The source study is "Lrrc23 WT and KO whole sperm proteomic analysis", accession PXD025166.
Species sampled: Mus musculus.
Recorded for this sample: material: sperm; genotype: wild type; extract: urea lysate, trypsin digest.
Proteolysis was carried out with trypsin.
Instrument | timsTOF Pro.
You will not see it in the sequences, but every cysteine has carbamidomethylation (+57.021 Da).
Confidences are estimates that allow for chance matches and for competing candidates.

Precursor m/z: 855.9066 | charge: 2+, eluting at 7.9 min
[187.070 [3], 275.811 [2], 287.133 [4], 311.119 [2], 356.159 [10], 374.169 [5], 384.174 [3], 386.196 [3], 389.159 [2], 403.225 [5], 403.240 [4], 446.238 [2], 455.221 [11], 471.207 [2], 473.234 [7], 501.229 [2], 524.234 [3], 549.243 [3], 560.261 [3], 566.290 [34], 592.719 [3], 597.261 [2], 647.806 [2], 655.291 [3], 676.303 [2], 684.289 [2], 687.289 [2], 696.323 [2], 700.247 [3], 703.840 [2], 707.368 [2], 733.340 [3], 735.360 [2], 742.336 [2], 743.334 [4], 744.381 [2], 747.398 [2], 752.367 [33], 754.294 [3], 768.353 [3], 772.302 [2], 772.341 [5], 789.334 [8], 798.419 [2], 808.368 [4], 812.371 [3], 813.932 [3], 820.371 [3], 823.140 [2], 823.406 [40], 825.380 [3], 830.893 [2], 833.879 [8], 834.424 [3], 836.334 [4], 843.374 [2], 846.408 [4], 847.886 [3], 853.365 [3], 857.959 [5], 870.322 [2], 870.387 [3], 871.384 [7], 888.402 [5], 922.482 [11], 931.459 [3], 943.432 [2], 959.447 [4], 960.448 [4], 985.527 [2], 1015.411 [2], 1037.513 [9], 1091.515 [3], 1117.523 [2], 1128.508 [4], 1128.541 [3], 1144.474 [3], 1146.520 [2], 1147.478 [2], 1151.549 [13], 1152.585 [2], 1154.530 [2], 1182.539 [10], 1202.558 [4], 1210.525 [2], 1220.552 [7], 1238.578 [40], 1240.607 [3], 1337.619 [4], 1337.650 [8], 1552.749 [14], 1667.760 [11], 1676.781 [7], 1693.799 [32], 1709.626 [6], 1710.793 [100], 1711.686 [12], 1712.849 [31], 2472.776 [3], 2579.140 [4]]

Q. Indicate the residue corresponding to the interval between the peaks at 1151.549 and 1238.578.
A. The residue mass of serine (S) is 87.032, which matches the gap of 87.029.

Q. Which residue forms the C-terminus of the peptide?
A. Lysine, written K.

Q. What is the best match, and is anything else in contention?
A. ASQSVSNDVAWYQQK, 0.99

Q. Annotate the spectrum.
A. b3 287.133, b4-H2O 356.159, b4 374.169, y3 403.225, b5-H2O 455.221, b5 473.234, internal-AWYQ 549.243, b6 560.261, y4 566.290, y12-H2O++ 703.840, y5-NH3 735.360, y5 752.367, y13-NH3++ 768.353, b8-NH3 772.302, b8 789.334, y6 823.406, b9-H2O 870.387, b9-NH3 871.384, b9 888.402, y7 922.482, b10 959.447, b10 M+1 960.448, y8 1037.513, b11-NH3 1128.508, y9 1151.549, y10-H2O 1220.552, y10 1238.578, y11 1337.650, y13 1552.749, prec 1710.793

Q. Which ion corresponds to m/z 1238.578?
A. The signal at m/z 1238.578 is annotated y10: the last 10 residues (SNDVAWYQQK), charge 1+.